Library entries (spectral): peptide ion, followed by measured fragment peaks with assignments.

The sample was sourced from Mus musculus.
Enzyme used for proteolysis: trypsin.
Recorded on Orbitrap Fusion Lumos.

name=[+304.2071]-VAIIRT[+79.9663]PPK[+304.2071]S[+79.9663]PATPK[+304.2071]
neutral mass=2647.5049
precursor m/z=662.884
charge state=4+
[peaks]
[230.170,1218],
[232.140,597],
[305.214,1199] tag ion,
[388.289,939],
[404.283,594] b1,
[429.298,634] b5^2+,
[451.320,2045] y1,
[475.320,482] b2,
[547.340,807],
[548.373,3850] y2,
[560.279,969],
[588.404,834] b3,
[592.830,1794],
[613.841,6118],
[619.410,592],
[622.900,533],
[649.421,648] y3,
[660.425,586],
[686.322,562],
[696.436,1223],
[717.447,630],
[783.500,916],
[785.508,748],
[799.487,691],
[817.510,1696] y5,
[930.642,796],
[940.626,10000] b6-H3PO4,
[958.637,493],
[1027.527,529],
[1038.603,2091] b6,
[1061.649,490],
[1069.553,778],
[1079.662,1185],
[1167.708,939],
[1169.718,528],
[1355.812,966],
[1357.820,571],
[1478.930,1250],
[1498.943,518],
[1512.939,3242] y9-H3PO4,
[1576.908,484],
[1609.914,856],
[1636.055,2245],
[1654.066,1548],
[1729.919,726],
[1734.032,1143] b10-H3PO4,
[1888.045,2109],
[1986.027,768],
[2138.304,1321],
[2142.317,914],
[2278.414,1521],
[2295.430,5859],
[2313.443,4436],
[2331.454,547],
[2340.441,543],
[2377.403,537],
[2392.408,1774],
[2433.543,554],
[2451.556,3457],
[2469.567,3267],
[2531.521,726],
[2549.532,1744],
[2567.543,728],
[3059.887,1047]
END
Chance of being right: 99%

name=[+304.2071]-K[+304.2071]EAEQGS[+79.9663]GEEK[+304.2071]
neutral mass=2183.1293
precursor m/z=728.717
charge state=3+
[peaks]
[152.056,280],
[230.170,1492],
[254.077,217],
[305.214,875] tag ion,
[369.261,256] b1^2+,
[388.287,815],
[433.783,525] b2^2+,
[451.319,1228] y1,
[469.301,415] b3^2+,
[490.330,241],
[508.341,841],
[519.825,245],
[552.367,211],
[562.351,268] y2-H2O,
[580.362,551] y2,
[582.397,227],
[583.854,248],
[597.852,510] b5^2+,
[623.368,1166],
[626.363,332] b6^2+,
[628.789,225],
[722.435,493],
[737.515,219] b1,
[753.904,386] b9-H3PO4^2+,
[763.425,566],
[766.425,629] y4,
[818.427,326] b10-H3PO4^2+,
[827.432,347],
[835.447,332] y5-H3PO4,
[891.477,331],
[892.468,856] y6-H3PO4,
[929.001,451],
[1003.501,225],
[1020.527,242] y7-H3PO4,
[1039.576,533],
[1065.634,760],
[1149.569,280] y8-H3PO4,
[1194.695,244] b5,
[1220.609,262] y9-H3PO4,
[1320.739,782] b7-H3PO4,
[1349.652,419] y10-H3PO4,
[1498.733,209],
[1700.868,495],
[1752.884,362],
[1755.896,282],
[1757.896,719],
[1765.895,215],
[1767.882,220],
[1769.902,380],
[1770.901,1035],
[1773.909,577],
[1774.912,1609],
[1777.916,743],
[1793.928,211],
[1898.014,262],
[1910.010,891],
[1913.024,989],
[1930.033,10000],
[1948.046,2292],
[1960.031,263],
[2068.139,598],
[2085.154,4551],
[2103.164,1694],
[2183.127,369]
END
Chance of being right: 99%